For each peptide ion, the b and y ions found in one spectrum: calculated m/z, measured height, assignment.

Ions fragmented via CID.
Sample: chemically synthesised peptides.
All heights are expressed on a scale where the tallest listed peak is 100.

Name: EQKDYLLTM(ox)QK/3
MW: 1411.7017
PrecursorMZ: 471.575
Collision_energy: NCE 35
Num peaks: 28
147.11 1 y1
193.61 1 b3(2+)
211.61 1 y3(2+)
251.12 1 b4(2+)
258.11 2 b2
262.13 9 y4(2+)
275.17 3 y2
318.67 38 y5(2+)
332.65 1 b5(2+)
375.21 13 y6(2+)
389.19 11 b6(2+)
422.21 15 y3
445.73 16 b7(2+)
456.75 2 y7(2+)
496.26 2 b8(2+)
501.23 1 b4
514.26 1 y8(2+)
523.25 100 y4
569.78 1 b9(2+)
578.31 3 y9(2+)
633.81 2 b10(2+)
636.34 72 y5
642.34 1 y10(2+)
664.29 2 b5
749.42 2 y6
777.38 5 b6
890.46 1 b7
991.51 1 b8

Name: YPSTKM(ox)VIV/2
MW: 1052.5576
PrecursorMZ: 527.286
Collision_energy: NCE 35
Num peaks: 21
231.17 7 y2
261.12 11 b2
289.15 1 b5(2+)
303.19 1 y5(2+)
330.24 2 y3
348.16 2 b3
362.67 1 b6(2+)
397.23 2 y7(2+)
412.20 22 b7(2+)
445.75 35 y8(2+)
449.20 2 b4
468.75 100 b8(2+)
477.27 2 y4
577.30 3 b5
605.37 2 y5
706.42 5 y6
724.33 4 b6
793.45 21 y7
823.40 26 b7
890.50 3 y8
936.49 13 b8

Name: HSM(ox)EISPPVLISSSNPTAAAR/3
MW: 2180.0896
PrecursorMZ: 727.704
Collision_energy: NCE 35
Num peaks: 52
225.10 2 b2
245.14 1 y5(2+)
246.16 4 y2
251.09 3 b4(2+)
293.67 2 y6(2+)
307.63 1 b5(2+)
317.19 7 y3
351.15 2 b6(2+)
372.13 2 b3
388.23 8 y4
394.21 2 y8(2+)
399.68 3 b7(2+)
448.20 5 b8(2+)
481.24 3 y10(2+)
489.28 6 y5
497.74 10 b9(2+)
501.18 2 b4
537.78 10 y11(2+)
554.28 36 b10(2+)
586.33 88 y6
610.82 52 b11(2+)
614.26 21 b5
654.34 85 b12(2+)
692.38 20 y14(2+)
697.85 7 b13(2+)
700.37 70 y7
701.29 40 b6
740.91 12 y15(2+)
741.37 12 b14(2+)
784.43 7 y16(2+)
787.41 42 y8
798.35 67 b7
798.39 67 b15(2+)
840.97 11 y17(2+)
874.44 42 y9
895.40 16 b8
897.44 3 b17(2+)
905.49 10 y18(2+)
932.96 29 b18(2+)
961.47 100 y10
968.48 39 b19(2+)
979.01 13 y19(2+)
994.47 18 b9
1004.00 39 b20(2+)
1022.52 3 y20(2+)
1074.55 8 y11
1107.55 21 b10
1220.63 11 b11
1286.71 2 y13
1307.67 5 b12
1394.70 1 b13
1595.77 1 b15

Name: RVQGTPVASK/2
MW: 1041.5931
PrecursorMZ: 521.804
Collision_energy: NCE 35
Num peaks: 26
147.11 1 y1
234.14 36 y2
251.16 1 y5(2+)
256.18 3 b2
271.66 1 b5(2+)
305.18 34 y3
320.18 8 b6(2+)
330.19 1 y7(2+)
369.72 7 b7(2+)
384.24 6 b3
394.22 3 y8(2+)
404.25 2 y4
405.24 11 b8(2+)
441.26 2 b4
443.75 11 y9(2+)
448.75 10 b9(2+)
501.30 25 y5
542.30 37 b5
602.35 2 y6
639.36 3 b6
659.37 2 y7
738.43 80 b7
787.43 2 y8
809.46 100 b8
886.50 5 y9
896.49 55 b9

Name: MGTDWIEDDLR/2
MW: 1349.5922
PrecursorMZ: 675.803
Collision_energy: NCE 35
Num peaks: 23
189.07 1 b2
288.20 52 y2
290.12 7 b3
324.15 1 y5(2+)
403.23 13 y3
405.14 20 b4
473.74 4 y7(2+)
518.26 25 y4
531.25 1 y8(2+)
581.77 8 y9(2+)
591.22 25 b5
610.28 9 y10(2+)
647.30 100 y5
704.31 24 b6
760.38 100 y6
833.35 10 b7
946.46 57 y7
948.38 10 b8
1061.49 20 y8
1063.40 47 b9
1162.54 7 y9
1176.49 4 b10
1219.56 10 y10

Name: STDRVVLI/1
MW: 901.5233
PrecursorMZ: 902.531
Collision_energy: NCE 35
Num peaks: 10
304.11 1 b3
344.25 1 y3
443.32 16 y4
460.22 26 b4
559.28 8 b5
599.42 100 y5
658.35 19 b6
714.45 6 y6
771.44 56 b7
815.50 1 y7

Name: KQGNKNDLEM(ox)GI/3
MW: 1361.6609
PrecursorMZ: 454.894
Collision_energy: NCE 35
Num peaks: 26
129.08 1 b2(2+)
132.10 2 y1
189.12 14 y2
257.16 1 b2
278.66 1 b5(2+)
314.18 1 b3
336.16 13 y3
393.20 6 b7(2+)
449.74 1 b8(2+)
465.20 5 y4
468.23 1 y8(2+)
514.26 21 b9(2+)
525.25 1 y9(2+)
553.76 1 y10(2+)
556.32 4 b5
578.29 5 y5
587.78 58 b10(2+)
616.29 100 b11(2+)
670.36 1 b6
693.31 1 y6
785.39 1 b7
807.36 1 y7
898.47 1 b8
935.45 1 y8
1027.52 1 b9
1049.49 1 y9

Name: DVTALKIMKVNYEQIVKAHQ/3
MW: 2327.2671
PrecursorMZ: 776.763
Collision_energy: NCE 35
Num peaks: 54
242.14 3 y4(2+)
284.14 10 y2
316.15 8 b3
348.21 1 y6(2+)
355.17 12 y3
371.23 3 b7(2+)
387.19 13 b4
412.24 3 y7(2+)
476.76 2 y8(2+)
483.27 26 y4
500.27 21 b5
550.33 8 b10(2+)
558.30 6 y9(2+)
582.34 40 y5
607.35 8 b11(2+)
615.32 17 y10(2+)
628.37 5 b6
664.85 17 y11(2+)
688.88 6 b12(2+)
695.42 36 y6
728.90 65 y12(2+)
741.45 34 b7
753.41 13 b13(2+)
794.42 19 y13(2+)
817.43 5 b14(2+)
823.48 22 y7
850.96 72 y14(2+)
872.49 29 b8
873.98 23 b15(2+)
915.01 81 y15(2+)
923.51 10 b16(2+)
952.52 23 y8
971.55 40 y16(2+)
987.56 28 b17(2+)
1000.59 12 b9
1007.07 21 y17(2+)
1023.08 29 b18(2+)
1057.59 32 y18(2+)
1091.61 100 b19(2+)
1099.65 13 b10
1115.58 13 y9
1213.70 6 b11
1229.63 9 y10
1328.70 5 y11
1376.76 2 b12
1456.79 1 y12
1505.80 2 b13
1587.83 1 y13
1633.86 1 b14
1700.92 1 y14
1746.95 1 b15
1829.01 1 y15
1846.01 1 b16
1974.11 1 b17

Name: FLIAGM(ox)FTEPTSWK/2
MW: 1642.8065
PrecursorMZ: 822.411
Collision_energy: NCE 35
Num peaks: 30
261.16 18 b2
333.19 7 y2
374.24 15 b3
420.22 9 y3
445.28 9 b4
498.25 1 y8(2+)
502.30 5 b5
521.27 4 y4
571.76 4 y9(2+)
600.27 10 y10(2+)
618.32 100 y5
635.79 8 y11(2+)
649.34 13 b6
692.33 96 y12(2+)
747.37 35 y6
748.88 17 y13(2+)
796.41 21 b7
848.41 36 y7
897.45 15 b8
995.48 41 y8
1026.50 54 b9
1123.55 3 b10
1142.52 22 y9
1199.54 89 y10
1224.60 9 b11
1270.58 85 y11
1311.63 9 b12
1383.66 14 y12
1496.75 2 y13
1497.71 11 b13

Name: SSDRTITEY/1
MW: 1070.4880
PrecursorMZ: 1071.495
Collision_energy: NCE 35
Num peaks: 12
311.12 1 y2
412.17 1 y3
446.20 9 b4
525.26 1 y4
547.25 4 b5
626.30 1 y5
660.33 4 b6
761.38 5 b7
782.40 100 y6
890.42 64 b8
897.43 7 y7
984.46 1 y8

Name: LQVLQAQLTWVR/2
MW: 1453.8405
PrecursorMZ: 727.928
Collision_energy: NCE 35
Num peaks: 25
242.15 34 b2
274.19 23 y2
341.22 46 b3
401.73 1 y6(2+)
437.25 1 y7(2+)
454.30 24 b4
460.27 100 y3
501.28 3 y8(2+)
557.82 1 y9(2+)
561.31 86 y4
582.36 24 b5
607.36 12 y10(2+)
653.40 28 b6
671.39 6 y11(2+)
674.40 40 y5
781.46 24 b7
802.46 55 y6
873.49 80 y7
894.54 46 b8
995.59 56 b9
1001.55 83 y8
1114.64 78 y9
1181.67 24 b10
1213.71 73 y10
1280.74 26 b11

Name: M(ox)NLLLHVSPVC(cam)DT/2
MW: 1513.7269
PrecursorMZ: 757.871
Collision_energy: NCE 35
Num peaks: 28
235.09 1 y2
262.09 2 b2
375.17 5 b3
395.12 16 y3
419.24 1 b7(2+)
488.25 3 b4
494.19 1 y4
511.28 1 b9(2+)
514.25 1 y9(2+)
560.81 4 b10(2+)
591.24 78 y5
601.34 4 b5
640.83 30 b11(2+)
678.28 17 y6
684.35 9 y12(2+)
698.34 50 b12(2+)
738.40 4 b6
777.34 3 y7
837.47 18 b7
914.40 9 y8
924.50 100 b8
1021.55 2 b9
1027.49 10 y9
1120.62 53 b10
1140.57 7 y10
1253.66 3 y11
1280.65 5 b11
1367.70 1 y12

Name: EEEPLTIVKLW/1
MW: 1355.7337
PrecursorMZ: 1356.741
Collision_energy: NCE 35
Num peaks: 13
388.14 2 b3
446.28 6 y3
545.34 8 y4
598.27 2 b5
699.32 1 b6
759.48 3 y6
812.40 13 b7
872.56 1 y7
911.47 20 b8
969.61 17 y8
1039.57 2 b9
1098.66 8 y9
1152.65 100 b10

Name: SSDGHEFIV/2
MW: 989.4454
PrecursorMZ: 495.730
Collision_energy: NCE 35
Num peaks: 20
175.07 2 b2
231.17 8 y2
290.10 1 b3
307.11 1 b6(2+)
322.67 1 y5(2+)
347.12 1 b4
351.18 1 y6(2+)
378.24 6 y3
380.65 2 b7(2+)
437.19 39 b8(2+)
452.21 2 y8(2+)
484.18 2 b5
507.28 1 y4
613.22 2 b6
644.34 1 y5
701.36 2 y6
760.29 22 b7
816.39 6 y7
873.37 100 b8
903.42 1 y8